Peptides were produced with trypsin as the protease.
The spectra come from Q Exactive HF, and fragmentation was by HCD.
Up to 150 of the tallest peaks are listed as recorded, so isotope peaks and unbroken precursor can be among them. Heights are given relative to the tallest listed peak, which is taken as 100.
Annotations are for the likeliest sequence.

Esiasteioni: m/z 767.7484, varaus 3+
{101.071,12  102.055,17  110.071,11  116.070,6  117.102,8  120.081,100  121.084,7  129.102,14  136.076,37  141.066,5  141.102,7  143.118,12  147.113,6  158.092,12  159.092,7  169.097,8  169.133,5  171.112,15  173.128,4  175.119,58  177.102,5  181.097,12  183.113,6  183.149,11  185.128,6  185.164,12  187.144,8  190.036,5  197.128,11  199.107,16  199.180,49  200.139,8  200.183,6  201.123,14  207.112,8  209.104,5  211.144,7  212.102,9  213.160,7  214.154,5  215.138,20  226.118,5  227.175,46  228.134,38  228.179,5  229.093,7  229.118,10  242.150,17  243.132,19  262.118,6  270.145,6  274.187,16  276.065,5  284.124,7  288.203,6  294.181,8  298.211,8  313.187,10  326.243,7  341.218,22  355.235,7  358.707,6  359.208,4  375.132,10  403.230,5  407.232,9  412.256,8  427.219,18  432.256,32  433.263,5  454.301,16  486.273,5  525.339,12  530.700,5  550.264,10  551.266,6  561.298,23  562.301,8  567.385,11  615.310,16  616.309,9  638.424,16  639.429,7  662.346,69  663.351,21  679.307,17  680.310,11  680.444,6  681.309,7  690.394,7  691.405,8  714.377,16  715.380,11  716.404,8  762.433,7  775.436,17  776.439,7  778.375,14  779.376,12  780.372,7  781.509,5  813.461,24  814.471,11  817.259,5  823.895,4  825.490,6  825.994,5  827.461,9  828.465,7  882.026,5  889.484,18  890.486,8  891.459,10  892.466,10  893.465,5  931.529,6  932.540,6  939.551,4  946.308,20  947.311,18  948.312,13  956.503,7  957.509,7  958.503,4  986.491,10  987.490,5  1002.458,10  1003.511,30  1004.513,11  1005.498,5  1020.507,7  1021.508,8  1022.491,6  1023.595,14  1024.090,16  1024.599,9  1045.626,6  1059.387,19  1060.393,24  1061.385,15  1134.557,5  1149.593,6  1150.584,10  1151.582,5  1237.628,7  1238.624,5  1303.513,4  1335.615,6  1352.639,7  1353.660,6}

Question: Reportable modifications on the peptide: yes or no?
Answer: No.

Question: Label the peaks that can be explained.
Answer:
- 175.12: y(1) +R
- 288.20: y(2) +L
- 432.26: y(4) +GS
- 561.30: y(5) +E
- 662.35: y(6) +T
- 775.44: y(7) +L
- 1003.51: y(9) +NN
- 1150.58: y(10) +F
- 1352.64: y(12) +DS
- 227.18: b(2) +LI
- 326.24: b(3) +V
- 454.30: b(4) +Q
- 567.39: b(5) +L
- 638.42: b(6) +A
- 158.09: y(1)-17
- 986.49: y(9)-17
- 1335.62: y(12)-17
- 199.18: a(2)
- 270.15: APT internal
- 313.19: QLA internal
- 341.22: IVQ internal
- 412.26: VQLA internal
- 427.22: PTID internal
- 101.07: imm. Q
- 102.06: imm. E
- 120.08: imm. F
- 121.08: imm. F M+1
- 200.18: a(2) M+1
- 228.18: b(2) M+1
- 433.26: y(4) M+1
- 562.30: y(5) M+1
- 639.43: b(6) M+1
- 663.35: y(6) M+1
- 776.44: y(7) M+1
- 987.49: y(9)-17 M+1
- 1004.51: y(9) M+1
- 1151.58: y(10) M+1

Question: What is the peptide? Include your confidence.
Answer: LIVQLAPTIDSFNNLTEGSLR
Certainty: 99%

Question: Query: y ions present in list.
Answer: y1, y2, y4, y5, y6, y7, y9, y10 and y12.

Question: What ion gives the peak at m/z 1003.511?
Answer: It is y(9) at m/z 1003.511: the last 9 residues (NNLTEGSLR), charge 1+.